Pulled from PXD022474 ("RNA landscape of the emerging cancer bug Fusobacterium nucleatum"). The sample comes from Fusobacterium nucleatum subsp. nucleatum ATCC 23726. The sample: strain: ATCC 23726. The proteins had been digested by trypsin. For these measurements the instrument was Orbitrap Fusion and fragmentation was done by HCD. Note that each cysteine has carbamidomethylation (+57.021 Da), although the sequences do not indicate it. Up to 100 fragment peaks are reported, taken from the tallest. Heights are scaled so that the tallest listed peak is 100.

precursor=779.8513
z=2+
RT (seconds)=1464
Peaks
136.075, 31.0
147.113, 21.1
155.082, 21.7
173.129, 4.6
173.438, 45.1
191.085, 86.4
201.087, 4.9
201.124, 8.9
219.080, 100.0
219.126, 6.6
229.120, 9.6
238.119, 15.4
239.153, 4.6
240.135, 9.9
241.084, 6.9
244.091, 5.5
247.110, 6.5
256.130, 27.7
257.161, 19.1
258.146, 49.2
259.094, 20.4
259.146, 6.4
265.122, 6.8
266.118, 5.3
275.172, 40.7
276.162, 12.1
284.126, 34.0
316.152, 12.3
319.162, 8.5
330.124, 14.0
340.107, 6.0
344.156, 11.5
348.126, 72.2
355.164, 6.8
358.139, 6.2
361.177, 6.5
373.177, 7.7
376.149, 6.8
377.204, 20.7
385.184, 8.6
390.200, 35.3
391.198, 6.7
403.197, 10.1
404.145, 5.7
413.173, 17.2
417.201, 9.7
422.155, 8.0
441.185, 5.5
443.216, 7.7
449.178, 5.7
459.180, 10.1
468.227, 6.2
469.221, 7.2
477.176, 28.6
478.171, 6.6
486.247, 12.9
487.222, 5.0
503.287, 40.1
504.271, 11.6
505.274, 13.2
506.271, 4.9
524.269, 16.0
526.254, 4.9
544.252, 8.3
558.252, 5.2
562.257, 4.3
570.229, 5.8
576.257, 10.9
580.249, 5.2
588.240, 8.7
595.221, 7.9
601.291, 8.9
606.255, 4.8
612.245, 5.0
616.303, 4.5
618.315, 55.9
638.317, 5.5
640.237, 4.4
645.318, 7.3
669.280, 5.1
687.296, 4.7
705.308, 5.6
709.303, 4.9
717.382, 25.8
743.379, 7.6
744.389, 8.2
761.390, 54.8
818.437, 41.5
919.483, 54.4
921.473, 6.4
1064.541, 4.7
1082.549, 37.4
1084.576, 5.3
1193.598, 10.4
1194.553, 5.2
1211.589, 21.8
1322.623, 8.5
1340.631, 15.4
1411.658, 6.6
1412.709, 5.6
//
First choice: M(+15.99)AEEYTTVDLDQK, probability 99%
Mods: oxidation on M1
Error: +0.8 ppm
Explained intensity: 64%
Bonds covered: 12 of 12
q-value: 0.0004
Order not shown by the fragments: none
Labelled peaks: 136.075 (Y immonium); 147.113 (y1); 155.082 (b2-CH4SO); 173.129 (int(TV-CO)); 191.085 (a2); 201.087 (int(AE)); 201.124 (int(TV)); 219.080 (b2); 229.120 (int(DL)); 241.084 (int(EE-H2O)); 247.110 (int(YT-H2O)); 257.161 (y2-H2O); 258.146 (y2-NH3); 259.094 (int(EE)); 265.122 (int(YT)); 275.172 (y2); 284.126 (b3-CH4SO); 316.152 (int(TVD)); 348.126 (b3); 373.177 (y3-NH3); 390.200 (y3); 413.173 (b4-CH4SO); 417.201 (int(TTVD)); 443.216 (int(VDLD)); 477.176 (b4); 503.287 (y4); 601.291 (y5-NH3); 618.315 (y5); 640.237 (b5); 717.382 (y6); 818.437 (y7); 919.483 (y8); 1064.541 (y9-H2O); 1082.549 (y9); 1193.598 (y10-H2O); 1194.553 (y10-NH3); 1211.589 (y10); 1322.623 (y11-H2O); 1340.631 (y11); 1411.658 (y12)